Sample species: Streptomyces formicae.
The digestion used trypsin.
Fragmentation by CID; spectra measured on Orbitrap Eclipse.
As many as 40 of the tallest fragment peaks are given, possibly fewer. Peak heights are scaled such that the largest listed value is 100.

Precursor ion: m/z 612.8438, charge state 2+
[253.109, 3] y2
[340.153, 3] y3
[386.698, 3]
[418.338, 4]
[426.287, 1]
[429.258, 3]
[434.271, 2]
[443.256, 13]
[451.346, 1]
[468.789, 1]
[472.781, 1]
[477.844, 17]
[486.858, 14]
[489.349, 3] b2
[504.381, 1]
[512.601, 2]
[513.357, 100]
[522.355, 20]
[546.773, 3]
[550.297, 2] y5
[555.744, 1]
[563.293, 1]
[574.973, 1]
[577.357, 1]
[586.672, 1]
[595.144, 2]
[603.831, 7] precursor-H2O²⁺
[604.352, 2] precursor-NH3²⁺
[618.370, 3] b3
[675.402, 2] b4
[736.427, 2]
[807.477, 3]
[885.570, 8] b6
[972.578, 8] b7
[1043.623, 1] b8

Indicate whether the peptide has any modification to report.
Yes, it is modified: a TMTpro tag on the N-terminus.

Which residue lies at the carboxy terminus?
Y = tyrosine.

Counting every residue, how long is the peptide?
Peptide length = 9 residues.

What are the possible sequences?
(+304.21)-LAEGPLSAY, probability 99%

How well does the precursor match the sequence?
Theoretical m/z 612.8434; mass error +0.7 ppm.

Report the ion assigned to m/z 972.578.
That's b7 at m/z 972.578, in other words the first 7 residues (LAEGPLS), charge 1+.